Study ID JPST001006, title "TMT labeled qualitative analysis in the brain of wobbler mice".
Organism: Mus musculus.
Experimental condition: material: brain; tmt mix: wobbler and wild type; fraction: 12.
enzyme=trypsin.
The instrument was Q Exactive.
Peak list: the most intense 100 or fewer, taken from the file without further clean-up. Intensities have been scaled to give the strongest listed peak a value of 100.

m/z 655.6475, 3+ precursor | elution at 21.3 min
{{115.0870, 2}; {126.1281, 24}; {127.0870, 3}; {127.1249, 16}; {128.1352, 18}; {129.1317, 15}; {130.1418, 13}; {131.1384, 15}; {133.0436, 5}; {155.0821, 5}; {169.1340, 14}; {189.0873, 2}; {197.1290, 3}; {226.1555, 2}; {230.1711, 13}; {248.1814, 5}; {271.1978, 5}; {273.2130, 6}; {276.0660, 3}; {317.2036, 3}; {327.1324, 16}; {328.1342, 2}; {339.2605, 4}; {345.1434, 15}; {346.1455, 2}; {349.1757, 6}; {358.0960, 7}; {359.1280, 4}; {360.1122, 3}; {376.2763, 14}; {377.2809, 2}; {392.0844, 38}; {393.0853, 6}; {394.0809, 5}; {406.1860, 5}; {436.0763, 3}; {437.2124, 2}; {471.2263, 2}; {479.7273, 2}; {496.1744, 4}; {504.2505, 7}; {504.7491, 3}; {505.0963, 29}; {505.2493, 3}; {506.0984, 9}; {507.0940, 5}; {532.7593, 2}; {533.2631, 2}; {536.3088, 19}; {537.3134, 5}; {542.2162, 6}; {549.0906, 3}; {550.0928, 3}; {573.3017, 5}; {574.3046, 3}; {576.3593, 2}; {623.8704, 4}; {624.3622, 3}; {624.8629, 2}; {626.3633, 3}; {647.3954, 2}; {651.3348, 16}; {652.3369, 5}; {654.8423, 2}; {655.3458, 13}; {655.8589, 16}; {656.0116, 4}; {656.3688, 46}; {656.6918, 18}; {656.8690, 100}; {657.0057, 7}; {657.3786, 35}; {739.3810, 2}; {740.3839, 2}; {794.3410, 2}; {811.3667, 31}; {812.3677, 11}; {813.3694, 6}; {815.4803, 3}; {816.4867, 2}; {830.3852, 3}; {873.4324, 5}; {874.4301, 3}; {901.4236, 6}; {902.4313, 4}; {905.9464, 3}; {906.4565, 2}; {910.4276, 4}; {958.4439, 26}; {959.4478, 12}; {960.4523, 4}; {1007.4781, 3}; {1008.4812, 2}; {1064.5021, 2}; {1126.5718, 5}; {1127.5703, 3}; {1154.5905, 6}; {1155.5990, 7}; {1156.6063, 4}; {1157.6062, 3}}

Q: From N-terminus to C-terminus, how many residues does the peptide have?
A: The peptide is 15 residues long.

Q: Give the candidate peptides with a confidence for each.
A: TSIRDPC(cam)AGPVC(cam)DC(cam)K(tmt)
Confidence: 0.99

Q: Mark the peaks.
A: y1 (376.2763), y2 (536.3088), y3 (651.3348), y4 (811.3667), y4++ (406.1860), y5 (910.4276), y6 (1007.4781), y6++ (504.2505), y7 (1064.5021), y7++ (532.7593), b2 (189.0873), b5 (573.3017), b7 (830.3852), b8 (901.4236), b9 (958.4439), b9++ (479.7273), y4-NH3 (794.3410), a8 (873.4324), C(cam) immonium (133.0436), intact tag (230.1711), tag reporter (126.1281), tag reporter (127.1249), tag reporter (128.1352), tag reporter (129.1317), tag reporter (130.1418), tag reporter (131.1384), y1 M+1 (377.2809), y6++ M+1 (504.7491), y6++ M+2 (505.2493), y7++ M+1 (533.2631), y2 M+1 (537.3134), b5 M+1 (574.3046), y3 M+1 (652.3369), y4 M+1 (812.3677), y4 M+2 (813.3694), a8 M+1 (874.4301), b8 M+1 (902.4313), b9 M+1 (959.4478), b9 M+2 (960.4523), y6 M+1 (1008.4812)

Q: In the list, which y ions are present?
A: y1, y2, y3, y4, y5, y6 and y7.

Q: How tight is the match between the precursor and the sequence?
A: Calculated m/z: 655.6445; error: +4.6 ppm.

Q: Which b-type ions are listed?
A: b2, b5, b7, b8 and b9.